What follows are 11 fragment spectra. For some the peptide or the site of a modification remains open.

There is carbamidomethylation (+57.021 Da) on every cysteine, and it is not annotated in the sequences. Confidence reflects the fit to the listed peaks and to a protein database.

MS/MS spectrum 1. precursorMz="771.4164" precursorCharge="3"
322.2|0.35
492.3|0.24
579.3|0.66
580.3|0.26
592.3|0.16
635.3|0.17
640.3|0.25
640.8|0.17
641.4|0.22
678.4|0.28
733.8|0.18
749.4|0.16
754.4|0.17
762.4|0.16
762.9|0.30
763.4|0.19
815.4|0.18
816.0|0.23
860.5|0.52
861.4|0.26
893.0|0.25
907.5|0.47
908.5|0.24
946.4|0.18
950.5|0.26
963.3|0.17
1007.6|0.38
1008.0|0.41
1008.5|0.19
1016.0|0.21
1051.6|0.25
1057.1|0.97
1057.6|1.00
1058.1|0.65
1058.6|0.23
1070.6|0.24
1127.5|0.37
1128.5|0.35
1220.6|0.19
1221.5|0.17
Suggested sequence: no reliable match

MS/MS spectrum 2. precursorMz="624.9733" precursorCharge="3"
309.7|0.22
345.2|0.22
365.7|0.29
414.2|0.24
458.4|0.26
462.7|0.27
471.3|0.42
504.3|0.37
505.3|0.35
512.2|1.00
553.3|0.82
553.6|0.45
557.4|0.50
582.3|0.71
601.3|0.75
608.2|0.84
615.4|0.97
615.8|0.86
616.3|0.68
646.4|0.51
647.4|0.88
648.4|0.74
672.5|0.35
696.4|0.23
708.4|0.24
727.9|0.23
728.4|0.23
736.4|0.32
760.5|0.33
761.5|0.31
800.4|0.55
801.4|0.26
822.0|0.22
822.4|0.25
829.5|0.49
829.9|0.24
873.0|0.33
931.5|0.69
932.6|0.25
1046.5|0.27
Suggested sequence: Q[Deamidated]RSPGHYDMQDVLGLR (35%); QRSPGHYDMQ[Deamidated]DVLGLR (20%); QR[Deamidated]SPGHYDMQDVLGLR (10%); other (35%)
Positional isomers that this scan does not fully resolve.
Fragment assignments, assuming the first:
309.7|0.22 (n/a)
345.2|0.22 (y3)
365.7|0.29 (n/a)
414.2|0.24 (b7 2+)
458.4|0.26 (y4)
462.7|0.27 (b8-H2O 2+ or y12-H2O 3+)
471.3|0.42 (n/a)
504.3|0.37 (n/a)
505.3|0.35 (n/a)
512.2|1.00 (n/a)
553.3|0.82 (n/a)
553.6|0.45 (n/a)
557.4|0.50 (y5)
582.3|0.71 (y15 3+)
601.3|0.75 (b10 2+)
608.2|0.84 (n/a)
615.4|0.97 (n/a)
615.8|0.86 (n/a)
616.3|0.68 (n/a)
646.4|0.51 (n/a)
647.4|0.88 (n/a)
648.4|0.74 (n/a)
672.5|0.35 (y6)
696.4|0.23 (n/a)
708.4|0.24 (b12 2+)
727.9|0.23 (n/a)
728.4|0.23 (n/a)
736.4|0.32 (n/a)
760.5|0.33 (n/a)
761.5|0.31 (n/a)
800.4|0.55 (y7)
801.4|0.26 (y7 M+1)
822.0|0.22 (n/a)
822.4|0.25 (n/a)
829.5|0.49 (n/a)
829.9|0.24 (n/a)
873.0|0.33 (n/a)
931.5|0.69 (y8)
932.6|0.25 (y8 M+1)
1046.5|0.27 (y9)

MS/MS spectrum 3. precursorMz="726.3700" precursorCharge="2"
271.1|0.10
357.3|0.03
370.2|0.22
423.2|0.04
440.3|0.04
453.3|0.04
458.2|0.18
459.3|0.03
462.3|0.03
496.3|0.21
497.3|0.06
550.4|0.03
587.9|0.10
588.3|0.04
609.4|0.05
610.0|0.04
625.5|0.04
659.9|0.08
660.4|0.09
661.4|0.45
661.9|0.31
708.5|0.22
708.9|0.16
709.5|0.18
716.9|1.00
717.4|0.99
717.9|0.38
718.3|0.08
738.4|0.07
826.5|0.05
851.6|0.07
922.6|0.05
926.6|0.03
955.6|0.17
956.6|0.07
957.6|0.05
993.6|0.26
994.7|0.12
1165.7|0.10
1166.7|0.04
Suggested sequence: ERGDAALLEYSAR at M+1 (99%)
Theoretical neutral mass: 1449.7212 Da
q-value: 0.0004
Organism: Acidithiobacillus caldus
Fragment assignments:
271.1|0.10 (n/a)
357.3|0.03 (b7 2+)
370.2|0.22 (n/a)
423.2|0.04 (n/a)
440.3|0.04 (b4-H2O)
453.3|0.04 (n/a)
458.2|0.18 (b4)
459.3|0.03 (b4 M+1)
462.3|0.03 (n/a)
496.3|0.21 (y4)
497.3|0.06 (n/a)
550.4|0.03 (n/a)
587.9|0.10 (n/a)
588.3|0.04 (n/a)
609.4|0.05 (n/a)
610.0|0.04 (n/a)
625.5|0.04 (y5)
659.9|0.08 (n/a)
660.4|0.09 (n/a)
661.4|0.45 (y12 2+)
661.9|0.31 (n/a)
708.5|0.22 (n/a)
708.9|0.16 (n/a)
709.5|0.18 (n/a)
716.9|1.00 (prec-H2O 2+)
717.4|0.99 (n/a)
717.9|0.38 (n/a)
718.3|0.08 (n/a)
738.4|0.07 (y6)
826.5|0.05 (b8)
851.6|0.07 (y7)
922.6|0.05 (y8)
926.6|0.03 (n/a)
955.6|0.17 (b9)
956.6|0.07 (b9 M+1)
957.6|0.05 (n/a)
993.6|0.26 (y9)
994.7|0.12 (y9 M+1)
1165.7|0.10 (y11)
1166.7|0.04 (y11 M+1)

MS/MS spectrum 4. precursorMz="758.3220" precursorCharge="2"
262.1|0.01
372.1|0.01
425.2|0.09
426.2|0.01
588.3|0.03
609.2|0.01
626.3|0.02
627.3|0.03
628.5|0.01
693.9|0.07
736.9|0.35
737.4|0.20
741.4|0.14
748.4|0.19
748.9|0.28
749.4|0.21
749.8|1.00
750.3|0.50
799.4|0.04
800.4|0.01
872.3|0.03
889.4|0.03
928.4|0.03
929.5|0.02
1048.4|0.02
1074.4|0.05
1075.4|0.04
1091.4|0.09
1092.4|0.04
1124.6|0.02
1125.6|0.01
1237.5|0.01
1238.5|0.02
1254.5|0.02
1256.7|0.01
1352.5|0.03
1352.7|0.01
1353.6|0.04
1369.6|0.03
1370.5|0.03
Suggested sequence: [Carbamyl]-RQMEEATSDYDK (60%); other (40%)
Fragment assignments:
262.1|0.01 (n/a)
372.1|0.01 (n/a)
425.2|0.09 (y3)
426.2|0.01 (y3 M+1)
588.3|0.03 (b4)
609.2|0.01 (n/a)
626.3|0.02 (n/a)
627.3|0.03 (y5)
628.5|0.01 (y5 M+1)
693.9|0.07 (n/a)
736.9|0.35 (n/a)
737.4|0.20 (n/a)
741.4|0.14 (n/a)
748.4|0.19 (n/a)
748.9|0.28 (prec-H2O 2+)
749.4|0.21 (n/a)
749.8|1.00 (n/a)
750.3|0.50 (n/a)
799.4|0.04 (y7)
800.4|0.01 (y7 M+1)
872.3|0.03 (b7-NH3)
889.4|0.03 (b7)
928.4|0.03 (y8)
929.5|0.02 (n/a)
1048.4|0.02 (n/a)
1074.4|0.05 (b9-NH3)
1075.4|0.04 (b9-NH3 M+1)
1091.4|0.09 (b9)
1092.4|0.04 (b9 M+1)
1124.6|0.02 (n/a)
1125.6|0.01 (n/a)
1237.5|0.01 (b10-NH3)
1238.5|0.02 (n/a)
1254.5|0.02 (n/a)
1256.7|0.01 (n/a)
1352.5|0.03 (b11-NH3)
1352.7|0.01 (n/a)
1353.6|0.04 (n/a)
1369.6|0.03 (b11)
1370.5|0.03 (n/a)

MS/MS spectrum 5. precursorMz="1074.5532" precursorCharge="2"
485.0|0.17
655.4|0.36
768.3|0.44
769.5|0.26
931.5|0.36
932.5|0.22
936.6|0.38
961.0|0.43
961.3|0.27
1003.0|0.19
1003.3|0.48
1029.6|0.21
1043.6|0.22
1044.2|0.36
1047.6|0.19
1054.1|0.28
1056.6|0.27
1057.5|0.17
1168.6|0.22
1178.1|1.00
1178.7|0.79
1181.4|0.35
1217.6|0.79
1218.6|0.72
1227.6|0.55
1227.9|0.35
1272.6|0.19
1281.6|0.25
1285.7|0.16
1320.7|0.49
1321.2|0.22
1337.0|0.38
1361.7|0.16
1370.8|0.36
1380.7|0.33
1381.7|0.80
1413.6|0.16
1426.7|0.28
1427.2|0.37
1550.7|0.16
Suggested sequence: [Carbamyl]-QIAELGIYPALDPLDSFSR (40%); other (60%)
Fragment assignments:
485.0|0.17 (n/a)
655.4|0.36 (b6)
768.3|0.44 (b7)
769.5|0.26 (b7 M+1)
931.5|0.36 (b8)
932.5|0.22 (n/a)
936.6|0.38 (y8)
961.0|0.43 (n/a)
961.3|0.27 (n/a)
1003.0|0.19 (n/a)
1003.3|0.48 (n/a)
1029.6|0.21 (n/a)
1043.6|0.22 (n/a)
1044.2|0.36 (n/a)
1047.6|0.19 (n/a)
1054.1|0.28 (n/a)
1056.6|0.27 (n/a)
1057.5|0.17 (n/a)
1168.6|0.22 (n/a)
1178.1|1.00 (n/a)
1178.7|0.79 (n/a)
1181.4|0.35 (n/a)
1217.6|0.79 (y11)
1218.6|0.72 (y11 M+1)
1227.6|0.55 (n/a)
1227.9|0.35 (n/a)
1272.6|0.19 (n/a)
1281.6|0.25 (n/a)
1285.7|0.16 (n/a)
1320.7|0.49 (n/a)
1321.2|0.22 (n/a)
1337.0|0.38 (n/a)
1361.7|0.16 (n/a)
1370.8|0.36 (n/a)
1380.7|0.33 (y12)
1381.7|0.80 (n/a)
1413.6|0.16 (n/a)
1426.7|0.28 (n/a)
1427.2|0.37 (n/a)
1550.7|0.16 (y14)

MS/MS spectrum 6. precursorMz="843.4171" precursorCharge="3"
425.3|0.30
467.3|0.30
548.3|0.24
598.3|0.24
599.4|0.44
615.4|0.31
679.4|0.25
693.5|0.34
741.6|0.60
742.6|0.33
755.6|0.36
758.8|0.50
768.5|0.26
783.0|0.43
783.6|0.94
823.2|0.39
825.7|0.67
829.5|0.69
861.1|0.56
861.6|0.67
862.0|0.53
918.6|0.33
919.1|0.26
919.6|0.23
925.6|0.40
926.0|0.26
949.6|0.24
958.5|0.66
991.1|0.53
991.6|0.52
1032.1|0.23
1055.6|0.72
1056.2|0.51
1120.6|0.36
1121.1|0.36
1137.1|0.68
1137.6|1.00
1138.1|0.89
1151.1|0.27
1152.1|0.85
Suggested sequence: [Carbamyl]-VLYEMEGVSEEVAREAFSLGAAK (35%); other (65%)
Fragment assignments:
425.3|0.30 (n/a)
467.3|0.30 (n/a)
548.3|0.24 (b4)
598.3|0.24 (n/a)
599.4|0.44 (n/a)
615.4|0.31 (n/a)
679.4|0.25 (b5)
693.5|0.34 (y7)
741.6|0.60 (n/a)
742.6|0.33 (n/a)
755.6|0.36 (n/a)
758.8|0.50 (y21 3+)
768.5|0.26 (n/a)
783.0|0.43 (y15 2+)
783.6|0.94 (n/a)
823.2|0.39 (n/a)
825.7|0.67 (n/a)
829.5|0.69 (n/a)
861.1|0.56 (y17 2+)
861.6|0.67 (n/a)
862.0|0.53 (n/a)
918.6|0.33 (b16 2+)
919.1|0.26 (n/a)
919.6|0.23 (n/a)
925.6|0.40 (y18 2+)
926.0|0.26 (n/a)
949.6|0.24 (n/a)
958.5|0.66 (n/a)
991.1|0.53 (y19 2+)
991.6|0.52 (n/a)
1032.1|0.23 (n/a)
1055.6|0.72 (y20 2+)
1056.2|0.51 (n/a)
1120.6|0.36 (y11 or b20 2+)
1121.1|0.36 (n/a)
1137.1|0.68 (y21 2+)
1137.6|1.00 (n/a)
1138.1|0.89 (n/a)
1151.1|0.27 (n/a)
1152.1|0.85 (n/a)

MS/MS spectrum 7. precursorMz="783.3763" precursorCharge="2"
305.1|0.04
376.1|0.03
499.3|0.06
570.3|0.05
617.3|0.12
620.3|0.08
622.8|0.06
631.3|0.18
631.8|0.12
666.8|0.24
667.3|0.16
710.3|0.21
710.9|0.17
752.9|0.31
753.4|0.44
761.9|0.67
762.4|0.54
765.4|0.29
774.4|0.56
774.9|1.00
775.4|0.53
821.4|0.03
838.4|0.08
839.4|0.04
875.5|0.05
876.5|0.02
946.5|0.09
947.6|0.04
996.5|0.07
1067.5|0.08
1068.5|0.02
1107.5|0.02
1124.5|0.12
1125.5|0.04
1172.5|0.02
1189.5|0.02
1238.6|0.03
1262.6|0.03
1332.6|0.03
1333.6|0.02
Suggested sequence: [Carbamyl]-QRYEAFGTAGHASK (80%); other (20%)
Fragment assignments:
305.1|0.04 (y3)
376.1|0.03 (n/a)
499.3|0.06 (y5)
570.3|0.05 (y6)
617.3|0.12 (n/a)
620.3|0.08 (b4)
622.8|0.06 (n/a)
631.3|0.18 (b11 2+)
631.8|0.12 (n/a)
666.8|0.24 (b12 2+)
667.3|0.16 (n/a)
710.3|0.21 (y8-H2O or b13 2+)
710.9|0.17 (n/a)
752.9|0.31 (n/a)
753.4|0.44 (n/a)
761.9|0.67 (n/a)
762.4|0.54 (n/a)
765.4|0.29 (n/a)
774.4|0.56 (n/a)
774.9|1.00 (prec-H2O 2+)
775.4|0.53 (n/a)
821.4|0.03 (b6-NH3)
838.4|0.08 (b6)
839.4|0.04 (b6 M+1)
875.5|0.05 (y9)
876.5|0.02 (y9 M+1)
946.5|0.09 (y10)
947.6|0.04 (y10 M+1)
996.5|0.07 (b8)
1067.5|0.08 (b9)
1068.5|0.02 (b9 M+1)
1107.5|0.02 (b10-NH3)
1124.5|0.12 (b10)
1125.5|0.04 (b10 M+1)
1172.5|0.02 (n/a)
1189.5|0.02 (n/a)
1238.6|0.03 (y12)
1262.6|0.03 (n/a)
1332.6|0.03 (b12)
1333.6|0.02 (b12 M+1)

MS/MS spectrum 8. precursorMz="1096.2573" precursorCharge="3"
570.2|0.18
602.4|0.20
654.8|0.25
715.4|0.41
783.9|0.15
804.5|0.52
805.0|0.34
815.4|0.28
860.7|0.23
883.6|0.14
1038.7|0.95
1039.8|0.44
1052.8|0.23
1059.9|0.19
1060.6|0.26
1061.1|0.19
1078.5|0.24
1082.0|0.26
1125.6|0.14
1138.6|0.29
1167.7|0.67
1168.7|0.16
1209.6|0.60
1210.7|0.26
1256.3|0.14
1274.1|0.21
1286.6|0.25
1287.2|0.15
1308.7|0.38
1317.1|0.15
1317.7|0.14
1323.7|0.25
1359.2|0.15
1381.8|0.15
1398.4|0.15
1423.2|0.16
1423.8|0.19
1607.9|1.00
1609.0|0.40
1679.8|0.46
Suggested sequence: [Carbamyl]-SSPSRQEPILAVEELPEDVEPLLLTNLVR (25%); other (75%)
Fragment assignments:
570.2|0.18 (n/a)
602.4|0.20 (y5)
654.8|0.25 (b12 2+)
715.4|0.41 (y6)
783.9|0.15 (b14 2+)
804.5|0.52 (y14 2+)
805.0|0.34 (n/a)
815.4|0.28 (b7)
860.7|0.23 (n/a)
883.6|0.14 (n/a)
1038.7|0.95 (y9)
1039.8|0.44 (n/a)
1052.8|0.23 (n/a)
1059.9|0.19 (n/a)
1060.6|0.26 (b19 2+)
1061.1|0.19 (n/a)
1078.5|0.24 (n/a)
1082.0|0.26 (n/a)
1125.6|0.14 (n/a)
1138.6|0.29 (b10)
1167.7|0.67 (y10)
1168.7|0.16 (y10 M+1)
1209.6|0.60 (b11)
1210.7|0.26 (b11 M+1)
1256.3|0.14 (n/a)
1274.1|0.21 (n/a)
1286.6|0.25 (b23 2+)
1287.2|0.15 (n/a)
1308.7|0.38 (b12)
1317.1|0.15 (n/a)
1317.7|0.14 (n/a)
1323.7|0.25 (n/a)
1359.2|0.15 (n/a)
1381.8|0.15 (y12)
1398.4|0.15 (n/a)
1423.2|0.16 (n/a)
1423.8|0.19 (n/a)
1607.9|1.00 (y14)
1609.0|0.40 (y14 M+1)
1679.8|0.46 (b15)

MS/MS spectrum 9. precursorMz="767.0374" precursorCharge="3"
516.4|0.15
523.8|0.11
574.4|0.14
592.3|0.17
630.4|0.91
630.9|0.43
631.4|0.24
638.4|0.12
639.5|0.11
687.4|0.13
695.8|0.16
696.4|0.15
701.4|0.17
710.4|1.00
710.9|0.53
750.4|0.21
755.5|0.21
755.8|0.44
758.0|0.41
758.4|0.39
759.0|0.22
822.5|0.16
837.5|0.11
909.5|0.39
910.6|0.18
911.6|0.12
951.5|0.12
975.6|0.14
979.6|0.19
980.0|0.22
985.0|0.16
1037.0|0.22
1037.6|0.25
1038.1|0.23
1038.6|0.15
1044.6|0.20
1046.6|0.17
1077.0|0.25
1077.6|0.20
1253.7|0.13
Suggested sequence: PEDGKEDVFVHHSAIEGTGFK (90%)
Theoretical neutral mass: 2298.0917 Da
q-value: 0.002
Organism: Acidithiobacillus caldus
Cleavage: one end was not made by the enzyme
Fragment assignments:
516.4|0.15 (n/a)
523.8|0.11 (y10 2+)
574.4|0.14 (n/a)
592.3|0.17 (y11 2+)
630.4|0.91 (n/a)
630.9|0.43 (n/a)
631.4|0.24 (n/a)
638.4|0.12 (y6)
639.5|0.11 (n/a)
687.4|0.13 (n/a)
695.8|0.16 (b12 2+)
696.4|0.15 (n/a)
701.4|0.17 (n/a)
710.4|1.00 (n/a)
710.9|0.53 (n/a)
750.4|0.21 (n/a)
755.5|0.21 (n/a)
755.8|0.44 (n/a)
758.0|0.41 (n/a)
758.4|0.39 (n/a)
759.0|0.22 (n/a)
822.5|0.16 (y8 or y15 2+)
837.5|0.11 (n/a)
909.5|0.39 (y9)
910.6|0.18 (y9 M+1)
911.6|0.12 (n/a)
951.5|0.12 (n/a)
975.6|0.14 (n/a)
979.6|0.19 (n/a)
980.0|0.22 (y18 2+)
985.0|0.16 (n/a)
1037.0|0.22 (y19 2+)
1037.6|0.25 (n/a)
1038.1|0.23 (n/a)
1038.6|0.15 (n/a)
1044.6|0.20 (n/a)
1046.6|0.17 (y10)
1077.0|0.25 (b20 2+)
1077.6|0.20 (n/a)
1253.7|0.13 (b11)

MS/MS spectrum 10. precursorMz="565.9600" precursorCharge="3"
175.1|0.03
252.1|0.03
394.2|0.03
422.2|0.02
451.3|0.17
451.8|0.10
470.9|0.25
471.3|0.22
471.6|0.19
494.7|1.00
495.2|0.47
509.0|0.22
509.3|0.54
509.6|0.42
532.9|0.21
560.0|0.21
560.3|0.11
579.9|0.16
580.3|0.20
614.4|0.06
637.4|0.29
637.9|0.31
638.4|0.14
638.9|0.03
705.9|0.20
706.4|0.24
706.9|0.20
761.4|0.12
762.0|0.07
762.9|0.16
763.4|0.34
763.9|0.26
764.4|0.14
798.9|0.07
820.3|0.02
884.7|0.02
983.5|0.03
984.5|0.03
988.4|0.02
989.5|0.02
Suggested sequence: VANHDQ[Deamidated]EMGVAIVRR (70%); VAN[Deamidated]HDQEMGVAIVRR (15%); other (15%)
Positional isomers that this scan does not fully resolve.
Organism: Acidithiobacillus caldus
Fragment assignments, assuming the first:
175.1|0.03 (y1)
252.1|0.03 (n/a)
394.2|0.03 (a4)
422.2|0.02 (b4)
451.3|0.17 (y8 2+)
451.8|0.10 (n/a)
470.9|0.25 (n/a)
471.3|0.22 (y12 3+)
471.6|0.19 (n/a)
494.7|1.00 (n/a)
495.2|0.47 (n/a)
509.0|0.22 (n/a)
509.3|0.54 (n/a)
509.6|0.42 (y13 3+)
532.9|0.21 (b10-H2O 2+ or y14 3+)
560.0|0.21 (prec-H2O 3+)
560.3|0.11 (n/a)
579.9|0.16 (n/a)
580.3|0.20 (y10 2+)
614.4|0.06 (y5)
637.4|0.29 (n/a)
637.9|0.31 (y11 2+)
638.4|0.14 (n/a)
638.9|0.03 (n/a)
705.9|0.20 (n/a)
706.4|0.24 (y12 2+)
706.9|0.20 (n/a)
761.4|0.12 (b14 2+)
762.0|0.07 (n/a)
762.9|0.16 (n/a)
763.4|0.34 (y13 2+)
763.9|0.26 (n/a)
764.4|0.14 (n/a)
798.9|0.07 (y14 2+)
820.3|0.02 (n/a)
884.7|0.02 (y8-NH3)
983.5|0.03 (b9)
984.5|0.03 (n/a)
988.4|0.02 (n/a)
989.5|0.02 (n/a)

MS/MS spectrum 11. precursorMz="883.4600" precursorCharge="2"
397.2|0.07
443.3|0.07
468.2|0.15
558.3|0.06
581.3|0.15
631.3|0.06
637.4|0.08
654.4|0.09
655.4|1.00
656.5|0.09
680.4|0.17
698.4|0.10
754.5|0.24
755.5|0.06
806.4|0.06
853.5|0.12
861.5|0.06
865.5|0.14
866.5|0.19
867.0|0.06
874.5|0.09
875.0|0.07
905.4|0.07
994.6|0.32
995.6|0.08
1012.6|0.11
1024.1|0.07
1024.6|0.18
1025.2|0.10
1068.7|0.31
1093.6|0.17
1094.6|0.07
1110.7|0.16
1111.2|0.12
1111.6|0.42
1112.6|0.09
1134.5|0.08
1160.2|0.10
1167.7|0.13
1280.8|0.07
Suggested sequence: EPMGALVSQVVPN[Deamidated]GPAAK (90%)
Theoretical neutral mass: 1764.9080 Da
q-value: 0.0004
Fragment assignments:
397.2|0.07 (b4-H2O)
443.3|0.07 (y5)
468.2|0.15 (b5-H2O)
558.3|0.06 (y6)
581.3|0.15 (b6-H2O)
631.3|0.06 (n/a)
637.4|0.08 (y7-H2O)
654.4|0.09 (n/a)
655.4|1.00 (y7)
656.5|0.09 (y7 M+1)
680.4|0.17 (b7-H2O)
698.4|0.10 (b7)
754.5|0.24 (y8)
755.5|0.06 (y8 M+1)
806.4|0.06 (n/a)
853.5|0.12 (y9)
861.5|0.06 (n/a)
865.5|0.14 (n/a)
866.5|0.19 (n/a)
867.0|0.06 (n/a)
874.5|0.09 (prec-H2O 2+)
875.0|0.07 (n/a)
905.4|0.07 (n/a)
994.6|0.32 (b10-H2O)
995.6|0.08 (n/a)
1012.6|0.11 (b10)
1024.1|0.07 (n/a)
1024.6|0.18 (n/a)
1025.2|0.10 (n/a)
1068.7|0.31 (y11)
1093.6|0.17 (b11-H2O)
1094.6|0.07 (n/a)
1110.7|0.16 (n/a)
1111.2|0.12 (n/a)
1111.6|0.42 (b11)
1112.6|0.09 (b11 M+1)
1134.5|0.08 (n/a)
1160.2|0.10 (n/a)
1167.7|0.13 (y12)
1280.8|0.07 (y13)

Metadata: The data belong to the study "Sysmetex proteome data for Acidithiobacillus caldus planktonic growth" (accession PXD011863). Organism(s): Acidithiobacillus caldus. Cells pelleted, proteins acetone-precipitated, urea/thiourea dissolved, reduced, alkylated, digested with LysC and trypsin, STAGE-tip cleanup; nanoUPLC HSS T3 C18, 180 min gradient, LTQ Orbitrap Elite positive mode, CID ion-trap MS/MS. Peptides were generated by digestion with trypsin. Analysis was carried out on LTQ Orbitrap Elite. Expect fragment mass errors of up to 0.5 m/z.